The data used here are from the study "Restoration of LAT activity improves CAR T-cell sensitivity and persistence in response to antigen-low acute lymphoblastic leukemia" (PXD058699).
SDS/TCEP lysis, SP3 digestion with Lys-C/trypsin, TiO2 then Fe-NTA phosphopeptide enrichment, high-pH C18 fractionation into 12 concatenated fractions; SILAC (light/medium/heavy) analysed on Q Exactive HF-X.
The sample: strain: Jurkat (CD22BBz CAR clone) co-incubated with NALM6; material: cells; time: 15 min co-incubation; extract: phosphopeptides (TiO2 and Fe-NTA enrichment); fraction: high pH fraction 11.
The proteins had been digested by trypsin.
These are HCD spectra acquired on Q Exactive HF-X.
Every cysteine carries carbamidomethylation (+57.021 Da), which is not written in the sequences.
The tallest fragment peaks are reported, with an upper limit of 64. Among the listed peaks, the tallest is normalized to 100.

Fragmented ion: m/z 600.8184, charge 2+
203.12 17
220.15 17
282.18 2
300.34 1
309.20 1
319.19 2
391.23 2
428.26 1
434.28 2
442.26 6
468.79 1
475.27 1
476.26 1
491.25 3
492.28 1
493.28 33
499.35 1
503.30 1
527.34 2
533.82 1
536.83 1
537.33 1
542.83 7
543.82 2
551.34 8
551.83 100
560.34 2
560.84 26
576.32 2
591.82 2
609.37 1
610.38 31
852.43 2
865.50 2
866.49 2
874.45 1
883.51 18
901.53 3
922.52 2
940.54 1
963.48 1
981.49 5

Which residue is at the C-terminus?
The residue is arginine (R).

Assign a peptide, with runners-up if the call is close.
#1 GR(+6.02)PPLT(+79.97)PSQR(+6.02) | very high, 99%

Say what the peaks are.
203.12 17 b2-NH3
220.15 17 b2
282.18 2 ?
300.34 1 ?
309.20 1 y2
319.19 2 ?
391.23 2 ?
428.26 1 ?
434.28 2 ?
442.26 6 y8-H3PO4²⁺
468.79 1 ?
475.27 1 y4-H2O
476.26 1 y4-NH3
491.25 3 y8²⁺
492.28 1 ?
493.28 33 y4
499.35 1 a5
503.30 1 ?
527.34 2 b5
533.82 1 ?
536.83 1 ?
537.33 1 ?
542.83 7 ?
543.82 2 ?
551.34 8 ?
551.83 100 p-H3PO4²⁺
560.34 2 ?
560.84 26 ?
576.32 2 y5-H3PO4
591.82 2 p-H2O²⁺
609.37 1 ?
610.38 31 b6-H3PO4
852.43 2 ?
865.50 2 ?
866.49 2 ?
874.45 1 ?
883.51 18 y8-H3PO4
901.53 3 ?
922.52 2 b9-H3PO4
940.54 1 ?
963.48 1 y8-H2O
981.49 5 y8

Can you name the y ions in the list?
y2, y4 and y8.

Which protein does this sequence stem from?
Histone-lysine N-methyltransferase 2B (KMT2B, Q9UMN6), residues 470 to 479.

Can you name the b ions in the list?
b2 and b5.